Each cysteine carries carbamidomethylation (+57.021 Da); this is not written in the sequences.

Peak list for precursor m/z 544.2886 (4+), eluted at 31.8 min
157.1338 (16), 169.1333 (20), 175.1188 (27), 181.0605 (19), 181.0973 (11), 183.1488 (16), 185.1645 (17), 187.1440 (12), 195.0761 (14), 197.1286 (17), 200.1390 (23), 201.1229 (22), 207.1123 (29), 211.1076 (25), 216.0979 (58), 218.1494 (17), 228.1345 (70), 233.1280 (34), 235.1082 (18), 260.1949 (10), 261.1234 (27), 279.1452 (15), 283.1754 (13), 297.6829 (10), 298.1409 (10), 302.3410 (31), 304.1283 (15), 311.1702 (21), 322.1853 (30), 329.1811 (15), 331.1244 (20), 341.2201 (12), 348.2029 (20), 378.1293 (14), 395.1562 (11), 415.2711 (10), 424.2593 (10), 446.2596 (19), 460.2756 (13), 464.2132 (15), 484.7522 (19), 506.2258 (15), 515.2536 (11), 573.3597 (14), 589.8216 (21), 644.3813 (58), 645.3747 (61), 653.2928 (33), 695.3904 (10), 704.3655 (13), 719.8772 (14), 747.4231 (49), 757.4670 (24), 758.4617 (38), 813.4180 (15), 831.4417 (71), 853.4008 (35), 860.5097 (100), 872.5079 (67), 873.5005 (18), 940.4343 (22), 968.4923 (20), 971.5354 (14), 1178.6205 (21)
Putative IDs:
* NPEAKPVPYPIHPSNCIIK: 90%
Mods: only the fixed ones
Formula: C99H156N26O27S
Monoisotopic mass: 2173.1354 Da
Mass error: -4.6 ppm
Explained intensity: 15%
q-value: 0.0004
Taxon: Giardia duodenalis
Precursor neutral mass: 2173.125 Da
Residues whose order the peaks leave open: N1-V7, P8-Y9, P10-I11, P13-C16, I18-K19
Peak labels:
m/z 831.4417: y7
m/z 1178.6205: y10
m/z 589.8216: y10++
m/z 968.4923: y8
m/z 484.7522: y8++
m/z 813.4180: y7-H2O
m/z 719.8772: y12++
m/z 195.0761: b2-NH3
m/z 187.1440: y3++
m/z 395.1562: b4-NH3
m/z 260.1949: y2
Probable co-eluting peptide: SQDLAIEIAK, charge 2, m/z 544.30; its peaks: b2 216.0979, y2 218.1494, b3 331.1244, y4 460.2756, y5 573.3597, y8 872.5079

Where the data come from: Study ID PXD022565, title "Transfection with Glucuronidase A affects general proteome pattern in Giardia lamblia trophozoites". This one is from Giardia duodenalis assemblage B. Sample details: strain: WBC6; material: trophozoites; genotype: wild type (untransfected); medium: modified TYI-S-33. Protease used: trypsin. For these measurements the instrument was Q Exactive HF and fragmentation was done by HCD.